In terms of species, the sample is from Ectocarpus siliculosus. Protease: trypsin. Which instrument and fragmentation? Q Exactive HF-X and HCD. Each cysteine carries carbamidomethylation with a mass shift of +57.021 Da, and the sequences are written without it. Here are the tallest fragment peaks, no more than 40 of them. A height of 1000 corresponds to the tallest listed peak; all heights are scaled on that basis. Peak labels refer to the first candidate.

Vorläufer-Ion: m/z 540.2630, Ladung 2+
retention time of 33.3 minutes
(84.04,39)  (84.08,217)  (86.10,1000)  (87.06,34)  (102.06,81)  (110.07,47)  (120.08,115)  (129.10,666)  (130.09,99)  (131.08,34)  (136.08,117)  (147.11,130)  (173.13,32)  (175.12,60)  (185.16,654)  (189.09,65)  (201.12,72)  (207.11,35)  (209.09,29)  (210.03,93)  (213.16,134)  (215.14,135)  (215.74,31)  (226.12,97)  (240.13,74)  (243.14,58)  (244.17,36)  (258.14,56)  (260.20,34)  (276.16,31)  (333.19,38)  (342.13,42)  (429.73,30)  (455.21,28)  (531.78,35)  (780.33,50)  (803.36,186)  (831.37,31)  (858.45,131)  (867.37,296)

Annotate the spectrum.
84.04 is immonium E-H2O, 84.08 is immonium K-NH3, 86.10 is immonium L/I, 87.06 is immonium N, 102.06 is immonium E, 129.10 is y1-H2O, 130.09 is y1-NH3, 147.11 is y1, 173.13 is int(IS-CO), 185.16 is a2, 201.12 is int(IS), 213.16 is b2, 240.13 is int(ISG-H2O), 258.14 is int(ISG), 333.19 is y2, 780.33 is y6, 803.36 is y7-CH4SO, 867.37 is y7

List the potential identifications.
VISGM[Oxidation]ENWK (99%)

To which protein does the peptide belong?
peptidylprolyl isomerase (CYN, D8LET7), residues 445 to 453.